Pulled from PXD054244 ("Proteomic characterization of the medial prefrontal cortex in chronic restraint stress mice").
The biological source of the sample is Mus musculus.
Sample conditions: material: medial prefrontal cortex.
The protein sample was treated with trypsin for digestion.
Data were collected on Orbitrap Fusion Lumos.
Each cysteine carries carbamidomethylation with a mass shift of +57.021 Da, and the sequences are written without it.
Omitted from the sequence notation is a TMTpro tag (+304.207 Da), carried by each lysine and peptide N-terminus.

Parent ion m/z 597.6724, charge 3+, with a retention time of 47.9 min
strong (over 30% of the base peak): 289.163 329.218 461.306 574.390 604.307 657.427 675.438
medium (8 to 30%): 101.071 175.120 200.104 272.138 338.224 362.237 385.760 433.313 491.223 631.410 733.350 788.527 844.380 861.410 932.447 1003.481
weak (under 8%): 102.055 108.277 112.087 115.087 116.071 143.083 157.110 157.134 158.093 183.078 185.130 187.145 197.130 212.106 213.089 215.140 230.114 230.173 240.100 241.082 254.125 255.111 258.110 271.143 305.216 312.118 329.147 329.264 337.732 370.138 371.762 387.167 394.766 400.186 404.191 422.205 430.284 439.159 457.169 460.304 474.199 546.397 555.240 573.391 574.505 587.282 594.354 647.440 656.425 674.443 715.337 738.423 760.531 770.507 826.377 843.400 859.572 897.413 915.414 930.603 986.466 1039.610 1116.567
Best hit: GVITIAAQELSDNR
Probability correct: 0.99
Chemical formula: C70[13C]7H132N20[15N]2O26
Calculated mass: 1789.9859 Da
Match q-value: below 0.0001
Source protein: Copine-2 (Cpne2, P59108)
Species: Mus musculus
Residues the ladder does not order: none
Labelled peaks: y1 175.12, y2 289.16, y3 404.19, y4 491.22, y5 604.31, y6 733.35, y7 861.41, y8 932.45, y9 1003.48, y10 1116.57, b1 362.24, b2 461.31, b3 574.39, b4 675.44, b5 788.53, b7 930.60, y1-18 157.11, y1-17 158.09, y2-17 272.14, y3-17 387.17, y4-17 474.20, y5-17 587.28, y6-18 715.34, y7-18 843.40, y7-17 844.38, y7-18^2 422.21, y8-17 915.41, y9-17 986.47, b4-18 657.43, b5-18 770.51, a2 433.31, a3 546.40, a4 647.44, a5 760.53, int AA-28 115.09, int AA 143.08, int IA-28 157.13, int IA 185.13, int IT-28 187.15, int IT-18 197.13, int AQ 200.10, int IT 215.14, int QE-28 230.11, int QE-18 240.10, int QE 258.11, int AAQ 271.14, int AQE 329.15, int AAQE 400.19, Imm-Q 101.07, Imm-E 102.06, Imm-R-17 112.09, intact tag 305.22